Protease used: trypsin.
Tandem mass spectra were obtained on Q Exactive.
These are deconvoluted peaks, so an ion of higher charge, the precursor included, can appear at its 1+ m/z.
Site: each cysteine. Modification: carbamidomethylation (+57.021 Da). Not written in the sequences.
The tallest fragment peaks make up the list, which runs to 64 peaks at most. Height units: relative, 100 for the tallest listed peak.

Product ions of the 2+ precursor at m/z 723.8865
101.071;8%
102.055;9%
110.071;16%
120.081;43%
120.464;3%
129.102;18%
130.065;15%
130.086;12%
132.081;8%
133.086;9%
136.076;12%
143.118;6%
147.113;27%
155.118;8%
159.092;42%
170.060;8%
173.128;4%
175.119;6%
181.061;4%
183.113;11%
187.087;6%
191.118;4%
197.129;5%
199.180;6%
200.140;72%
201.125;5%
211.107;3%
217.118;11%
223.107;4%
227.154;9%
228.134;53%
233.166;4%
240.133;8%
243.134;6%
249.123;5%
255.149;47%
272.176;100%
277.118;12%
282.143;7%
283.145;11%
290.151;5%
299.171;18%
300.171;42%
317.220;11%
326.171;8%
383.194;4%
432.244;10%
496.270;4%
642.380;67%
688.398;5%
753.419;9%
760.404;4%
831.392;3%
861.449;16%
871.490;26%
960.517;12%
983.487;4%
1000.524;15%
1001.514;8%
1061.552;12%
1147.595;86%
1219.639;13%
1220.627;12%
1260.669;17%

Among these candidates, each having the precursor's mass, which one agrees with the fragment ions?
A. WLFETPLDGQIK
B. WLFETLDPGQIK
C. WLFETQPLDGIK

Chosen: C (WLFETQPLDGIK). Series b and y, matched ions: 6 for A, 6 for B and 9 for C.

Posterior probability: 99%
Identified fragments: y(1) (147.113); y(3) (317.220); y(4) (432.244); y(6) (642.380); y(8) (871.490); y(9) (1000.524); y(10) (1147.595); y(11) (1260.669); b(2) (300.171); y(1)-H2O (129.102); y(1)-NH3 (130.086); y(7)-NH3 (753.419); y(9)-NH3 (983.487); a(2) (272.176); internal FE-CO (249.123); internal FE (277.118); internal PLD (326.171); internal PLDG (383.194); Imm-Q (101.071); Imm-E (102.055); Imm-F (120.081); Imm-W (159.092)